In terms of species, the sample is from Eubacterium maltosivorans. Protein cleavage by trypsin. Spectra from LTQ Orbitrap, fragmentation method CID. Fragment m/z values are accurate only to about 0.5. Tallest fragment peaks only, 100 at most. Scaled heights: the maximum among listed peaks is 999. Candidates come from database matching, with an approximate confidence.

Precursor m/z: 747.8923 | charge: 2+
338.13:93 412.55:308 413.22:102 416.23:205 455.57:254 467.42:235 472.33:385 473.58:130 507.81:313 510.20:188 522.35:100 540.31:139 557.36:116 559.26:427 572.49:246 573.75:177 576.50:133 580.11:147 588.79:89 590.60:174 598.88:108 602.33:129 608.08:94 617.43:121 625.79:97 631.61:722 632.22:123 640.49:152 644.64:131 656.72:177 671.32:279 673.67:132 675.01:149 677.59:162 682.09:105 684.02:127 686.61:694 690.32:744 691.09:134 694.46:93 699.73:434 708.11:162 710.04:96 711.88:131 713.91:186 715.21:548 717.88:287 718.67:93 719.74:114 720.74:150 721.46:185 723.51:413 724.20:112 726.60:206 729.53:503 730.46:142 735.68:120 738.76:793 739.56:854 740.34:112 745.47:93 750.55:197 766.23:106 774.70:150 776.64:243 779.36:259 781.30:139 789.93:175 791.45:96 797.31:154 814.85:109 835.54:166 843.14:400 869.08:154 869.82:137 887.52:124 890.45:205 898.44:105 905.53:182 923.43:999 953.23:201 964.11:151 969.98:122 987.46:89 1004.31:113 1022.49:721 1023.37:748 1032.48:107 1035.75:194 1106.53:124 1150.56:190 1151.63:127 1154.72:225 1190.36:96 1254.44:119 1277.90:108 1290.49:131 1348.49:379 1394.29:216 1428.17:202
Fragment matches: 923.43 -> y9+; 1022.49 -> y10+ +V; 1150.56 -> y11+ +K; 690.32 -> y13++ +TQ; 1348.49 -> b13+; 738.76 -> p-H2O++; 1151.63 -> y11+ isotope
Best hit: DTQKVFSVEAATAK
Assignment confidence: high, 99%
Not ruled out: none
Chemical formula: C65H107N17O23
Calculated mass: 1493.7726 Da
Share of listed intensity explained: 17%
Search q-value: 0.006
Species: Eubacterium maltosivorans
Observed mass: 1493.770 Da